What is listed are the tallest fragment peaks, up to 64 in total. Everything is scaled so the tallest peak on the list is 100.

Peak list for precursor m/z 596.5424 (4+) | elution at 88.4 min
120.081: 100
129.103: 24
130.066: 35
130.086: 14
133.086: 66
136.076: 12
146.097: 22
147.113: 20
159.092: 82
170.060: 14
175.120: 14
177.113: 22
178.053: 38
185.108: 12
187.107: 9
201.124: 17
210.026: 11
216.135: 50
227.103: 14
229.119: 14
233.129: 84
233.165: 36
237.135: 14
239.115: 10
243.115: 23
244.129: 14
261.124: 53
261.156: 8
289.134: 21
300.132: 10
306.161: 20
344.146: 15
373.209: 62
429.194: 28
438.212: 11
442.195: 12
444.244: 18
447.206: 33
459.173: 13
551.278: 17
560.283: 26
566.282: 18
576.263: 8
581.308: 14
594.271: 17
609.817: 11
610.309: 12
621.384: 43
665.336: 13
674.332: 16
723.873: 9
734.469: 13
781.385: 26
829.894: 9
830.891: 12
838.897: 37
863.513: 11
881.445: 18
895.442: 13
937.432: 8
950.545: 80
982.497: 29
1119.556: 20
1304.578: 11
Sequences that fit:
  [Delta:H(2)C(2)]-FSWFIDDVEVHTAQTHAPEK (possible)
Precursor neutral mass: 2382.140 Da
Fragment assignments: [(120.081, "imm(F)"), (129.103, "y1-H2O"), (130.066, "y2-NH3++"), (130.086, "y1-NH3"), (146.097, "a1"), (147.113, "y1"), (159.092, "imm(W)"), (187.107, "y3++"), (201.124, "ID-CO internal"), (227.103, "PE internal"), (229.119, "ID internal"), (233.129, "a2"), (237.135, "VH internal"), (239.115, "HT internal"), (243.115, "b2-H2O"), (261.124, "b2"), (344.146, "IDD internal"), (373.209, "y3"), (429.194, "b3-H2O"), (438.212, "HTAQ internal"), (444.244, "y4"), (447.206, "b3"), (459.173, "DDVE internal"), (551.278, "y10-H2O++"), (560.283, "y10++"), (576.263, "b4-H2O"), (581.308, "y5"), (594.271, "b4"), (609.817, "y11++"), (665.336, "y6-NH3"), (674.332, "y12++"), (723.873, "y13++"), (781.385, "y14++"), (829.894, "y15-H2O++"), (838.897, "y15++"), (881.445, "y8"), (895.442, "y16++"), (982.497, "y9"), (1119.556, "y10")]

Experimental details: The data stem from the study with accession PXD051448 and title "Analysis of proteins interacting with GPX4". Taxon: Homo sapiens. Sample details: strain: A375; material: cell lysate; genotype: empty vector; extract: anti-Flag immunoprecipitation. The protease here was trypsin. The mass spectrometer used was LTQ Orbitrap, with HCD as the fragmentation method.